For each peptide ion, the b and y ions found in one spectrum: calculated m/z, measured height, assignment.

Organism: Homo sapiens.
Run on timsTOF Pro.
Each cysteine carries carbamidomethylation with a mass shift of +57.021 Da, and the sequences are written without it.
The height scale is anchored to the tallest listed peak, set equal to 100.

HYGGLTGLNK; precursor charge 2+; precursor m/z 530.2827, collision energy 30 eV
261.156	53	y2
301.130	100	b2
358.151	24	b3
374.240	33	y3
415.172	62	b4
431.261	37	y4
528.257	41	b5
532.309	92	y5
629.304	18	b6
645.393	34	y6
686.326	71	b7
702.414	51	y7
759.436	68	y8
799.410	14	b8
913.453	15	b9
922.499	95	y9

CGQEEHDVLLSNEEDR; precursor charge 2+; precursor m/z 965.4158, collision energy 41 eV
290.146	51	y2
346.118	75	b3
419.188	62	y3
475.161	100	b4
548.231	72	y4
604.203	40	b5
662.274	62	y5
741.262	24	b6
749.306	38	y6
856.289	40	b7
862.390	66	y7
955.357	11	b8
975.474	27	y8
1068.442	12	b9
1074.543	48	y9
1181.526	47	b10
1189.570	11	y10
1326.628	11	y11
1455.671	11	y12

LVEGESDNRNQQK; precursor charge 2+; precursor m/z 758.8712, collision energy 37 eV
213.160	51	b2
275.171	41	y2
342.202	61	b3
399.224	10	b4
403.230	39	y3
517.273	58	y4
528.266	100	b5
615.298	11	b6
673.374	51	y5
730.325	66	b7
787.417	49	y6
902.444	21	y7
989.476	47	y8
1118.518	24	y9
1175.540	10	y10
1242.571	45	b11
1304.583	21	y11

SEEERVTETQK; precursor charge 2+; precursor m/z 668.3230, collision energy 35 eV
217.082	22	b2
275.171	45	y2
376.219	48	y3
475.167	30	b4
505.262	36	y4
606.309	100	y5
631.268	46	b5
705.378	19	y6
730.337	25	b6
831.384	19	b7
861.479	36	y7
960.427	39	b8
1061.475	11	b9
1119.564	33	y9
1189.533	40	b10

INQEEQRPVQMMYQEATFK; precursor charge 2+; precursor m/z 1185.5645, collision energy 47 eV
356.193	34	b3
395.229	80	y3
466.266	100	y4
485.235	37	b4
595.309	27	y5
614.278	12	b5
742.337	78	b6
886.430	31	y7
898.438	12	b7
1017.471	34	y8

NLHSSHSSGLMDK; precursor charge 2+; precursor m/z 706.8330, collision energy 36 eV
365.193	59	b3
506.264	50	y4
563.286	100	y5
650.318	25	y6
850.380	23	b8

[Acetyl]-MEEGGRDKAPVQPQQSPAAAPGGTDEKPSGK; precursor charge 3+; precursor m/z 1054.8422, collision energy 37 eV
388.219	89	y4
719.343	83	b13++
911.950	94	y19++
1010.481	23	b19++
1016.447	51	b9
1109.559	100	y23++
1212.568	28	b11
1340.626	43	b12

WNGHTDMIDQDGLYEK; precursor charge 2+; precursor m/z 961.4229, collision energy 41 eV
276.155	76	y2
301.130	13	b2
358.151	15	b3
439.219	100	y3
495.210	61	b4
596.258	46	b5
609.324	59	y5
711.284	28	b6
724.351	27	y6
842.325	89	b7
852.410	89	y7
955.409	27	b8
967.437	38	y8
1080.521	41	y9
1326.588	28	y11
1427.636	32	y12

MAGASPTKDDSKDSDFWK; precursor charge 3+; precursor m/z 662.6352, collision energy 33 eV
260.106	100	b3
480.261	36	y3
595.280	57	b12++
682.320	55	y5
784.865	45	y13++
797.346	19	y6
828.381	78	y14++
863.900	59	y15++
892.410	18	y16++
920.396	78	b17++
927.929	70	y17++
974.425	74	b10
1012.473	32	y8
1304.579	14	b13

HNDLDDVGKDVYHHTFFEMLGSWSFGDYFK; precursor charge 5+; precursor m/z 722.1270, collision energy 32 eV
294.181	50	y2
367.136	68	b3
457.245	79	y3
480.220	15	b4
555.247	60	b10++
572.271	36	y4
629.293	93	y5
686.312	57	b12++
710.274	78	b6
754.842	31	b13++
776.361	29	y6
809.342	56	b7
863.393	60	y7
866.364	33	b8
947.429	17	b16++
994.459	74	b9
1049.473	14	y8
1085.485	62	b18++
1151.005	17	b19++
1193.526	46	y10
1200.033	100	y19++
1279.574	67	b22++

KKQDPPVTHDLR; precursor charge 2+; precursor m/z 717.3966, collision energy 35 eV
257.197	31	b2
288.203	48	y2
385.256	9	b3
403.230	16	y3
500.283	100	b4
540.289	30	y4
597.336	12	b5
641.337	13	y5
740.405	4	y6
793.457	11	b7
837.458	21	y7
934.510	80	y8
1049.537	21	y9
1146.590	21	b10
1177.596	29	y10
1259.674	12	b11

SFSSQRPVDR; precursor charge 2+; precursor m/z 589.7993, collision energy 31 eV
235.108	87	b2
290.146	53	y2
322.140	99	b3
486.267	79	y4
693.331	75	b6
889.453	49	b8
944.491	74	y8
1004.480	100	b9

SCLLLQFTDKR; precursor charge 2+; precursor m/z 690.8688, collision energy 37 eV
248.070	48	b2
303.214	98	y2
361.154	94	b3
418.241	37	y3
474.238	80	b4
519.289	48	y4
587.322	35	b5
666.357	82	y5
715.381	24	b6
794.416	100	y6
907.500	87	y7
1020.584	23	y8
1078.524	29	b9
1133.668	29	y9